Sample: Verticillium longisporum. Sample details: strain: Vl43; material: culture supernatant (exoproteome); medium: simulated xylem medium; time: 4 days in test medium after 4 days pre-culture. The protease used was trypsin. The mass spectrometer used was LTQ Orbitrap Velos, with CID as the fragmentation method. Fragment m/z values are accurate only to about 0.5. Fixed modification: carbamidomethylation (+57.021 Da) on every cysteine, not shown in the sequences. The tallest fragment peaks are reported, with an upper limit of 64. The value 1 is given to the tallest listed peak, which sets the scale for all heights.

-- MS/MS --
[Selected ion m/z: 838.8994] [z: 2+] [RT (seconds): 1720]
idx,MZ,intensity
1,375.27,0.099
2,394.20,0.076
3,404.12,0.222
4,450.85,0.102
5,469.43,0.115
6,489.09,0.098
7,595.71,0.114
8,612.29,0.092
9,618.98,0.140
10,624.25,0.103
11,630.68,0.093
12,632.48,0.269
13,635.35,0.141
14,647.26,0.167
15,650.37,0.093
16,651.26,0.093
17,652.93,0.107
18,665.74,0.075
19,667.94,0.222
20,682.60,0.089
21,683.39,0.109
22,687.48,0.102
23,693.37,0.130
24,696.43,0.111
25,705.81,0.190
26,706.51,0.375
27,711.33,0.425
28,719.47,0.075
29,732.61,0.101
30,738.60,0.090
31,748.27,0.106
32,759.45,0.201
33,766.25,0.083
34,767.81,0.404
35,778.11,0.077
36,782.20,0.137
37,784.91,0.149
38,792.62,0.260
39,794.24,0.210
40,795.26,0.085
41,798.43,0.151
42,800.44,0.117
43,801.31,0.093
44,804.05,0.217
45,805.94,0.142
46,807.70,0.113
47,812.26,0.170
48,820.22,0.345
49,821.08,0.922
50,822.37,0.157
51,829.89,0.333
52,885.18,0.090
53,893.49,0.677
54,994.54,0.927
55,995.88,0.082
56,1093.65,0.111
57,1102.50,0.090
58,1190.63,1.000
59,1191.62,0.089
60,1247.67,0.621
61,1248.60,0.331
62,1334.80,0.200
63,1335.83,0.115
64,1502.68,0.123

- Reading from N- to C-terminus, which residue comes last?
  Arginine (R).

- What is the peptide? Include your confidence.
  AALSSGPVTTCDINDR
P(correct): 0.99
Other possibilities: none

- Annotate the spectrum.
  1190.63  y10+
994.54  y8+
893.49  y7+
1247.67  y11+
711.33  y13++
767.81  y14++
829.89  p-H2O++
1248.60  y11+ 13C
632.48  y5+
792.62  y6+
667.94  y12++
404.12  y3+
1334.80  y12+
1502.68  b15+
469.43  b6-H2O+
1335.83  y12+ 13C
1093.65  y9+
683.39  b8+
1191.62  y10+ 13C
665.74  b8-H2O+

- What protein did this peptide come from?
  Cellulase (HYQ45_012984, A0A8I3ALC3), residues 46 to 61; it is shared, with other genes numbering 3.

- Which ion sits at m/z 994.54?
  The ion at m/z 994.54 is y8+, corresponding to the last 8 residues (TTCDINDR), charge 1+.

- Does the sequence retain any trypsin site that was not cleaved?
  Count: 0.

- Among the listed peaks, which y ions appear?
  y3, y5, y6, y7, y8, y9, y10, y11, y12, y13 and y14.